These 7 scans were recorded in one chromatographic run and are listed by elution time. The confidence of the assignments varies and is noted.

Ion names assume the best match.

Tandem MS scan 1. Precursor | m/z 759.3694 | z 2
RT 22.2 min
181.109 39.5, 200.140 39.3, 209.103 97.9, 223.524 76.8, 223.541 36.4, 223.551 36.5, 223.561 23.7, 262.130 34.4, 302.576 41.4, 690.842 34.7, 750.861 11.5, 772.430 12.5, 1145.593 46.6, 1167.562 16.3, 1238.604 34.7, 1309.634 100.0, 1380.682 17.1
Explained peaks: nothing assigned
Peptide matches: unassigned

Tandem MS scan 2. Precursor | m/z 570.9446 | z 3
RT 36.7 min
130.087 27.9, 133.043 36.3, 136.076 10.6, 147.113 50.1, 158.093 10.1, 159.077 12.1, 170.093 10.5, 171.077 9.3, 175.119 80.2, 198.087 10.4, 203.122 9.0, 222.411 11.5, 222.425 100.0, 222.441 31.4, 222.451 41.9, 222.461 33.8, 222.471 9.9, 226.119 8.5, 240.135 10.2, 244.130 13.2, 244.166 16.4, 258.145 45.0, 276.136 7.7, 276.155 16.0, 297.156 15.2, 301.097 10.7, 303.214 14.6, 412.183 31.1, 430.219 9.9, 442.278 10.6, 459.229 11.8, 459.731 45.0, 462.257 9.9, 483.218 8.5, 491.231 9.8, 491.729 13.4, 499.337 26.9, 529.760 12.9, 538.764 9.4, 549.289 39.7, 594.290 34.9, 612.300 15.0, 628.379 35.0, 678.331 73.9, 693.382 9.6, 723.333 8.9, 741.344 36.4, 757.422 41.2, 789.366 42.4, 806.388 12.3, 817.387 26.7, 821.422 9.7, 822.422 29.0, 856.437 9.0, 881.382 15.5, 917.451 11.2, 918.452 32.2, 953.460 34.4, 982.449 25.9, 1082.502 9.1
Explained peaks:
147.11  y1
276.16  y2
462.26  y4
549.29  y5
678.33  y6
806.39  y7
953.46  y8
1082.50  y9
130.09  y1-NH3
258.15  y2-H2O
789.37  y7-NH3
198.09  b2-H2O
297.16  b3-H2O
412.18  b4-H2O
612.30  b6-NH3
741.34  b7-NH3
Peptide matches:
1. QSVDKAEFQESSVEK | 0.99
Chemical formula: C72H115N19O29; Precursor error: +0.7 ppm; Matched intensity: 33%; Source protein: Cullin-associated NEDD8-dissociated protein 1 (KK1_026009, A0A151SBE1); Order not fixed by the main ion series: Q1-A6, S12-V13

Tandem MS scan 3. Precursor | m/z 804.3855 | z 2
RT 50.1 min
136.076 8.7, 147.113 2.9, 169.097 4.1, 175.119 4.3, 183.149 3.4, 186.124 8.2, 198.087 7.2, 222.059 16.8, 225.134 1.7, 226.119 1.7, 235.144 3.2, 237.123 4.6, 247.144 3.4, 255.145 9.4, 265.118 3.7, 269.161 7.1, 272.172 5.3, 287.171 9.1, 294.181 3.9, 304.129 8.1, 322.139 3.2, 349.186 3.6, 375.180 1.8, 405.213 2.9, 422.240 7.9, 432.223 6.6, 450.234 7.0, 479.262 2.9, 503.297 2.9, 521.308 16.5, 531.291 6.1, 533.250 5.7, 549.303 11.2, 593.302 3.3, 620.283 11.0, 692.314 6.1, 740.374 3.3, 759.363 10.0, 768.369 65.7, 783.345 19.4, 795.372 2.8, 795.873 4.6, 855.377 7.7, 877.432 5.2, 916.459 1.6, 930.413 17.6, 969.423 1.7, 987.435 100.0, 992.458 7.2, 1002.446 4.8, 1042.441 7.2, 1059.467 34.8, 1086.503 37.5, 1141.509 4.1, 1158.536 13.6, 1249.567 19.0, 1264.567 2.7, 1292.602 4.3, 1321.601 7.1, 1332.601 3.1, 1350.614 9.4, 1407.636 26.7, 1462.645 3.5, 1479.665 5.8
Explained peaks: nothing assigned
Peptide matches: unassigned

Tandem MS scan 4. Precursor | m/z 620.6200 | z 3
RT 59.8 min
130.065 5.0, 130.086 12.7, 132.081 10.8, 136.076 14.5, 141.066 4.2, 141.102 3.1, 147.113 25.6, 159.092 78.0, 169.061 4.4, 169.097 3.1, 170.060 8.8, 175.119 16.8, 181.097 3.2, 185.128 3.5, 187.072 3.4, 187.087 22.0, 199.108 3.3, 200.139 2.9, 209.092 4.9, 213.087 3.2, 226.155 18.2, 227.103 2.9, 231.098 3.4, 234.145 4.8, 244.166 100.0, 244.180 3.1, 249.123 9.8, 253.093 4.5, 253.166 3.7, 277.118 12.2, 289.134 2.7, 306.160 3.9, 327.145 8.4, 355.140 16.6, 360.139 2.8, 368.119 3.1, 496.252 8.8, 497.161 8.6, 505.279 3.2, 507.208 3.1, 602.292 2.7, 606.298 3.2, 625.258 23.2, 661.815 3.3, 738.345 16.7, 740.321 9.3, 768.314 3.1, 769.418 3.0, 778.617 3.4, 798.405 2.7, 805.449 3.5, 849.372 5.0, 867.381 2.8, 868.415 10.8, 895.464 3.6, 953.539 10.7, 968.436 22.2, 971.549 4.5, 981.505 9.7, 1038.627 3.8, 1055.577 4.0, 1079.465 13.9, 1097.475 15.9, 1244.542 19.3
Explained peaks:
147.11  y1
244.17  y2
496.25  y4
740.32  y6
868.42  y7
981.51  y8
606.30  y10^2
187.07  b2
130.09  y1-NH3
226.16  y2-H2O
661.82  y11-H2O^2
169.06  b2-H2O
355.14  b3-H2O
213.09  internal DP
231.10  internal ET
249.12  internal FE-CO
253.09  internal DH
277.12  internal FE
360.14  internal ETE
368.12  internal DHD
497.16  internal EDHD
507.21  internal FETE
159.09  W immonium
Peptide matches:
1. EGWFETEIKEDHDPK | 0.99
Chemical formula: C83H118N20O29; Precursor error: +0.4 ppm; Matched intensity: 54%; Source protein: NPL4-like protein 2 (KK1_010904, A0A151TX41); Order not fixed by the main ion series: E1-G2, W3-E5, T6-E7, E10-D11, H12-D13

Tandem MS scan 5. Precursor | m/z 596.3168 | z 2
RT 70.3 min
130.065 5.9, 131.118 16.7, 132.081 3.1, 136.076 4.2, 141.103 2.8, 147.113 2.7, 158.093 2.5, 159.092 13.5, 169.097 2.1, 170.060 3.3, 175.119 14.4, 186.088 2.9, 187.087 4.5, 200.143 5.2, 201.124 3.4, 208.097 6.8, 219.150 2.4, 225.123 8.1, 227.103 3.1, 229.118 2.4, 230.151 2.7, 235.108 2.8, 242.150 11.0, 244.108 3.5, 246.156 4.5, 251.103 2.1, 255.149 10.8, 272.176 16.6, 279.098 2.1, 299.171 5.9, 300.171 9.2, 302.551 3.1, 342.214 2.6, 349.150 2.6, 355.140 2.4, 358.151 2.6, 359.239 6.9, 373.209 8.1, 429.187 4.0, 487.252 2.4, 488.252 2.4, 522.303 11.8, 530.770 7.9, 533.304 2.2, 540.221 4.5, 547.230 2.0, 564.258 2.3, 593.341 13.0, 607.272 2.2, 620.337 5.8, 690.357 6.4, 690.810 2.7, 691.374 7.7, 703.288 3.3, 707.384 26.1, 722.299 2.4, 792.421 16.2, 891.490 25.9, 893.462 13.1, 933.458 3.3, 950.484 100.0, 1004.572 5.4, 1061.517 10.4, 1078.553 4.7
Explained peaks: nothing assigned
Peptide matches: unassigned
Some peaks fit a peptide that may have been co-isolated: WLVTASSALSR, 2+, precursor 595.83. Ions: y1 175.12, b2 300.17, y5 533.30, y6 620.34, y7 691.37, y8 792.42, y9 891.49, y10 1004.57

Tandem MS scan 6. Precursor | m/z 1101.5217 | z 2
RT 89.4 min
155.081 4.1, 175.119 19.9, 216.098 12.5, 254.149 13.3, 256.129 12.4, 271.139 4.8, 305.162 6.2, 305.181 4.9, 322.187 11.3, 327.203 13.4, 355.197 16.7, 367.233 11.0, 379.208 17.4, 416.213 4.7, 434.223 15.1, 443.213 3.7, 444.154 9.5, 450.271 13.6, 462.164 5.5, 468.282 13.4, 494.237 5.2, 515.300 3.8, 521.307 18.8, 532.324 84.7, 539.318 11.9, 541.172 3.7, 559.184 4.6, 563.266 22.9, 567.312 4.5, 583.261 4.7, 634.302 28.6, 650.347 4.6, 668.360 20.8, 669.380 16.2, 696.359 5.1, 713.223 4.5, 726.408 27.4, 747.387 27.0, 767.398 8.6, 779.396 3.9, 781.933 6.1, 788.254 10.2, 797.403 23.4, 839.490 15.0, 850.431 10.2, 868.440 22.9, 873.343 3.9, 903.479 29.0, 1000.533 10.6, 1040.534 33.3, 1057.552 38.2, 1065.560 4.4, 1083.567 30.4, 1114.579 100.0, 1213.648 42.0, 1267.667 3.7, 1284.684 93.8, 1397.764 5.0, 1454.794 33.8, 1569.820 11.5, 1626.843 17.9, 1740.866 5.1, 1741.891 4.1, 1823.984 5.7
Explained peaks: nothing assigned
Peptide matches: unknown

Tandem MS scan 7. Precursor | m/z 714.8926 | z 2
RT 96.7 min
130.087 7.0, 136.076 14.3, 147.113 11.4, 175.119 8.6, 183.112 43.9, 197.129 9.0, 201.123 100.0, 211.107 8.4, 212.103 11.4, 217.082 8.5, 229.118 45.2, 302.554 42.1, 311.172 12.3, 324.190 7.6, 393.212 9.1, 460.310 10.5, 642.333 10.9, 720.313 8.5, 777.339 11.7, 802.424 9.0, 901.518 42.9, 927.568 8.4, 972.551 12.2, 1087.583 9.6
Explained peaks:
147.11  y1
460.31  y4
901.52  y8
972.55  y9
1087.58  y10
229.12  b2
130.09  y1-NH3
211.11  b2-H2O
324.19  b3-H2O
201.12  a2
212.10  internal PN
311.17  internal PNV
Peptide matches:
1. EVLDAPNVMSLIK | 0.98
Chemical formula: C63H109N15O20S; Precursor error: +0.9 ppm; Matched intensity: 60%; Source protein: Protein pelota homolog (KK1_007231, A0A151U5G2); Order not fixed by the main ion series: E1-V2, P6-M9, S10-I12

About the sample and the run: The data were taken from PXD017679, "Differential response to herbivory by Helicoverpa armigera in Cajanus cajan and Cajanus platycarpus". The sample was obtained from Cajanus cajan. Conditions of this sample: material: leaf. Digestion: trypsin. Instrument | Q Exactive HF.